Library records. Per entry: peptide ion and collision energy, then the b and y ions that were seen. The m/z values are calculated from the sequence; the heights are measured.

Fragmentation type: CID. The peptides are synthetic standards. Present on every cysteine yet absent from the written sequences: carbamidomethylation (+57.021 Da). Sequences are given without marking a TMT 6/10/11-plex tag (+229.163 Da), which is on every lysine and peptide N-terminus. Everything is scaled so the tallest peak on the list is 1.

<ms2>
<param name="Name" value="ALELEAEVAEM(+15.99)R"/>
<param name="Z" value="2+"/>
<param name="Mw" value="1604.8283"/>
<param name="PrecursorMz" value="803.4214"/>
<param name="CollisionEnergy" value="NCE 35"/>
<mz_array>543.334 656.418 750.345 785.461 985.540 1063.509 1084.609 1284.688</mz_array>
<intensity_array>0.50 0.25 1.00 0.50 0.50 0.25 0.25 0.50</intensity_array>
<assignment>"b3" "b4" "y6" "b5" "b7" "y9" "b8" "b10"</assignment>
</ms2>

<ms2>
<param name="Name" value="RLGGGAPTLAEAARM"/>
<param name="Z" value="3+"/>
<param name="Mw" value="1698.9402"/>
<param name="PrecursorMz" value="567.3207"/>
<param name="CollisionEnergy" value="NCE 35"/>
<mz_array>289.142 335.714 371.232 377.197 419.758 448.234 470.282 480.253 499.355 515.771 526.824 577.276 613.398 626.864 648.313 657.845 662.383 670.420 697.901 741.457 761.397 775.952 862.445 939.557 959.498</mz_array>
<intensity_array>0.06 0.09 0.18 0.06 0.21 0.61 0.39 0.18 0.03 0.03 1.00 0.27 0.12 0.48 0.73 0.12 0.30 0.06 0.36 0.30 0.33 0.03 0.12 0.09 0.15</intensity_array>
<assignment>"y5++" "b5++" "b6++" "y3" "b7++" "y4" "b8++" "y9++" "b2" "y10++" "b9++" "y5" "b4" "b11++" "y6" "y14++" "b12++" "b5" "b13++" "b6" "y7" "b14++" "y8" "b8" "y9"</assignment>
</ms2>

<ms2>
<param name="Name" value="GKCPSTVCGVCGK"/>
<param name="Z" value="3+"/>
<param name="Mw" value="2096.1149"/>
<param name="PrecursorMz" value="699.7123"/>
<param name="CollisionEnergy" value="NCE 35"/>
<mz_array>287.192 297.168 322.728 346.702 375.212 376.276 402.744 433.297 451.270 455.228 494.786 504.762 545.310 555.286 593.328 594.844 598.802 644.450 647.328 674.859 692.396 703.370 727.344 749.418 752.904 804.480 832.920 861.430 901.533 905.973 909.448 988.565 1008.517 1089.613 1109.564 1188.681 1196.596 1293.649 1348.712 1405.733 1504.802</mz_array>
<intensity_array>0.02 0.02 0.04 0.03 0.03 0.18 0.14 0.32 0.03 0.07 0.22 0.06 0.46 0.05 1.00 0.81 0.09 0.14 0.24 0.70 0.23 0.28 0.10 0.56 0.75 0.04 0.19 0.12 0.02 0.05 0.56 0.03 0.15 0.05 0.07 0.10 0.03 0.07 0.02 0.02 0.01</intensity_array>
<assignment>"b1" "y3++" "b2++" "y4++" "y5++" "y1" "b3++" "y2" "b4++" "y6++" "b5++" "y7++" "b6++" "y8++" "y3" "b7++" "y9++" "b2" "y10++" "b8++" "y4" "b9++" "y11++" "y5" "b10++" "b3" "b11++" "b12++" "b4" "y12++" "y6" "b5" "y7" "b6" "y8" "b7" "y9" "y10" "b8" "b9" "b10"</assignment>
</ms2>

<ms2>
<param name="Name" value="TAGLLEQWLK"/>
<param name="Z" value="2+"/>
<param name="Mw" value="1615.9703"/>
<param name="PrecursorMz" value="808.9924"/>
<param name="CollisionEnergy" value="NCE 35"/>
<mz_array>331.218 376.276 402.255 459.276 466.774 489.360 523.316 572.361 579.858 608.369 643.887 675.439 685.445 803.498 814.487 932.540 942.546 1045.624 1128.625 1158.708 1215.730 1241.709 1286.767</mz_array>
<intensity_array>0.21 1.00 0.16 0.32 0.02 0.43 0.08 0.60 0.05 0.02 0.10 0.54 0.59 0.03 0.25 0.43 0.57 0.43 0.38 0.11 0.29 0.48 0.25</intensity_array>
<assignment>"b1" "y1" "b2" "b3" "y5++" "y2" "y6++" "b4" "y7++" "y8++" "y9++" "y3" "b5" "y4" "b6" "y5" "b7" "y6" "b8" "y7" "y8" "b9" "y9"</assignment>
</ms2>

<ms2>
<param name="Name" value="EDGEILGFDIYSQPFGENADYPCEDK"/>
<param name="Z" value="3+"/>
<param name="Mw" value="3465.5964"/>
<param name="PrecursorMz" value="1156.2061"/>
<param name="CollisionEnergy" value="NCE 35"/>
<mz_array>359.213 376.276 439.218 474.240 491.303 520.750 531.261 613.782 620.345 660.304 670.803 735.324 763.835 773.388 780.376 837.369 877.429 885.896 886.472 943.493 949.925 993.441 1040.492 1074.973 1090.562 1131.515 1189.028 1205.589 1226.556 1262.562 1291.073 1318.673 1340.599 1347.615 1404.157 1468.678 1469.642 1481.736 1497.189 1526.663 1554.703 1568.768 1673.731 1696.827 1770.784 1793.880</mz_array>
<intensity_array>0.02 0.18 0.05 0.07 0.05 0.05 0.05 0.04 0.04 0.11 0.05 0.04 0.13 0.16 0.05 0.09 1.00 0.53 0.75 0.09 0.20 0.29 0.25 0.20 0.35 0.11 0.09 0.15 0.11 0.07 0.11 0.24 0.15 0.09 0.07 0.02 0.05 0.20 0.04 0.07 0.02 0.05 0.04 0.31 0.11 0.02</intensity_array>
<assignment>"b1" "y1" "y5++" "b2" "y2" "y6++" "b3" "y8++" "y3" "b4" "y9++" "y10++" "y11++" "b5" "y4" "y12++" "y5" "y13++" "b6" "b7" "y14++" "y15++" "y6" "y16++" "b8" "y17++" "y18++" "b9" "y8" "y19++" "y20++" "b10" "y9" "y21++" "y22++" "y23++" "y10" "b11" "y24++" "y11" "y25++" "b12" "y12" "b13" "y13" "b14"</assignment>
</ms2>

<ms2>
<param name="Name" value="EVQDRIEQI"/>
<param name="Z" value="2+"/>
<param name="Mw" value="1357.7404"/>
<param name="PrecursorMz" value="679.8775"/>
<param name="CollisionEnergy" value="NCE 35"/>
<mz_array>359.213 429.238 458.281 485.780 500.775 550.301 586.340 614.330 658.388 701.367 773.415 857.468 901.474 1000.542 1099.594</mz_array>
<intensity_array>0.18 0.26 0.12 0.12 0.03 0.91 0.21 1.00 1.00 0.71 0.06 0.06 0.09 0.26 0.03</intensity_array>
<assignment>"b1" "b5++" "b2" "b6++" "y8++" "b7++" "b3" "b8++" "y5" "b4" "y6" "b5" "y7" "y8" "b7"</assignment>
</ms2>

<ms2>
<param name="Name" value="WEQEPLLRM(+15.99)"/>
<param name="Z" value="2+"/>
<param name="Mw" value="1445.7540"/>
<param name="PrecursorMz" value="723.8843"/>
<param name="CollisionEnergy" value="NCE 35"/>
<mz_array>545.292 641.361 645.375 673.351 774.418 802.393 902.476 1012.530 1125.614</mz_array>
<intensity_array>0.29 0.57 0.43 0.14 0.14 1.00 0.14 0.29 0.14</intensity_array>
<assignment>"b2" "b8++" "y5" "b3" "y6" "b4" "y7" "b6" "b7"</assignment>
</ms2>

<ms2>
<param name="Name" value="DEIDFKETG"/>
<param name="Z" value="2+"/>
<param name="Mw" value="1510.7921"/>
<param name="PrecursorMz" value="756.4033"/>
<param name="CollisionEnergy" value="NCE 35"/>
<mz_array>345.197 474.240 584.308 587.324 603.842 663.387 668.363 702.351 718.887 810.456 849.419 925.483 1038.567 1167.609 1335.720</mz_array>
<intensity_array>0.18 0.27 0.02 0.13 0.32 0.09 0.64 1.00 0.26 0.89 0.06 0.20 0.18 0.17 0.02</intensity_array>
<assignment>"b1" "b2" "y8++" "b3" "b6++" "y4" "b7++" "b4" "b8++" "y5" "b5" "y6" "y7" "y8" "b7"</assignment>
</ms2>

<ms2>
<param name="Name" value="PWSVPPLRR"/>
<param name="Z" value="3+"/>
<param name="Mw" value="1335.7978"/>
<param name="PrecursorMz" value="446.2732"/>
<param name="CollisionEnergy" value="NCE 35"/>
<mz_array>175.119 271.182 319.708 327.223 331.220 369.243 412.759 505.798 513.302 541.357 581.850 600.334 638.410 699.403</mz_array>
<intensity_array>0.14 0.14 1.00 0.01 0.01 0.03 0.02 0.02 0.04 0.34 0.34 0.43 0.32 0.46</intensity_array>
<assignment>"y1" "y4++" "y5++" "b1" "y2" "y6++" "y7++" "y8++" "b2" "y4" "b8++" "b3" "y5" "b4"</assignment>
</ms2>

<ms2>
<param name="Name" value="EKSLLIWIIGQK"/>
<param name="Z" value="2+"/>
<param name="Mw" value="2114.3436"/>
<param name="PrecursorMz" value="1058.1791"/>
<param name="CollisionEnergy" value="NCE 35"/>
<mz_array>359.213 376.276 487.305 504.334 543.847 561.356 571.881 600.389 656.931 664.921 674.440 716.471 721.463 778.005 787.524 803.503 806.516 870.545 879.076 916.587 973.603 1029.671 1086.687 1142.755 1199.771 1312.855 1328.834 1399.887 1441.918 1555.002 1612.024 1740.082 1757.145</mz_array>
<intensity_array>0.05 0.46 0.05 0.11 0.03 0.79 0.24 0.02 0.04 0.29 0.53 0.18 0.19 0.03 0.46 0.21 0.02 0.07 0.55 0.39 1.00 0.82 0.31 0.94 0.26 0.12 0.51 0.19 0.55 0.48 0.10 0.12 0.07</intensity_array>
<assignment>"b1" "y1" "y6++" "y2" "y7++" "y3" "b6++" "y8++" "y9++" "b7++" "y4" "b2" "b8++" "b9++" "y5" "b3" "b10++" "b11++" "y11++" "b4" "y6" "b5" "y7" "b6" "y8" "y9" "b7" "y10" "b8" "b9" "b10" "b11" "y11"</assignment>
</ms2>

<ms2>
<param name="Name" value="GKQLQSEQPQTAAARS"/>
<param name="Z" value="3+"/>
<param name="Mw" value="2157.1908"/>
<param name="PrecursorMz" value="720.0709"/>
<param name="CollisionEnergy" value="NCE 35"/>
<mz_array>333.188 352.688 386.758 401.214 404.225 443.300 475.262 507.329 529.765 550.845 576.310 615.366 637.310 644.450 679.396 693.852 704.369 772.508 791.951 801.421 842.475 877.994 885.592 913.512 929.480 936.510 949.031 1013.651 1058.522 1100.683 1145.555 1229.725 1273.613 1357.784</mz_array>
<intensity_array>0.02 0.01 0.06 0.02 0.07 0.09 0.04 0.20 0.03 0.11 0.11 0.43 0.01 0.03 1.00 0.18 0.11 0.01 0.07 0.47 0.06 0.09 0.02 0.09 0.08 0.05 0.05 0.02 0.04 0.02 0.08 0.04 0.02 0.04</intensity_array>
<assignment>"y3" "y7++" "b3++" "y8++" "y4" "b4++" "y5" "b5++" "y10++" "b6++" "y6" "b7++" "y12++" "b2" "b8++" "y13++" "y7" "b3" "b10++" "y8" "b11++" "b12++" "b4" "b13++" "y9" "y15++" "b14++" "b5" "y10" "b6" "y11" "b7" "y12" "b8"</assignment>
</ms2>